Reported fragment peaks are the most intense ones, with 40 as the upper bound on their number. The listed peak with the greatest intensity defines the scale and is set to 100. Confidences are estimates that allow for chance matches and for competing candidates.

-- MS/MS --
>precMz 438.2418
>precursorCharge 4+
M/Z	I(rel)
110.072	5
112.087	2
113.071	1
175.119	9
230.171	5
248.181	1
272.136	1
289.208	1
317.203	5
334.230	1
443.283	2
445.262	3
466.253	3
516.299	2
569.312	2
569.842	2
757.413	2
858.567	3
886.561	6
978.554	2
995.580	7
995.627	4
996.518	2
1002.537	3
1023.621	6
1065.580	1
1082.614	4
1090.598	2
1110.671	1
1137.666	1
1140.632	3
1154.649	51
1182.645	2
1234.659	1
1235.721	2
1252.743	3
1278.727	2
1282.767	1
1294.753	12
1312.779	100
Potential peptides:
1) [TMT6plex]-SQAPSHRPPPPGHR | 0.90
Formula: C73[13C]4H121N26[15N]O20
Precursor error: -0.3 ppm
Explained intensity: 15%
Cleavages seen: 8 of 13
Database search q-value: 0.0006
Neutral mass: 1748.938 Da
Order not shown by the fragments: S5-R7, P11-H13
Ions assigned:
ion	m/z
y1	175.12
y4	466.25
y7	757.41
y10^2	569.31
y11	1234.66
b1	317.20
b2	445.26
b3	516.30
b8	1090.60
a1	289.21
immonium H	110.07
immonium R-17	112.09
cleaved tag	230.17

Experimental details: The sample analysed here came from Homo sapiens. Recorded for this sample: material: esophageal biopsy; multiplexed: Barrett's esophagus, paired adjacent normal and non-Barrett's control biopsies. The proteins had been digested by trypsin. Instrument for these spectra: Q Exactive HF-X. Fragments with a clear isotope pattern were recalculated as singly charged ions.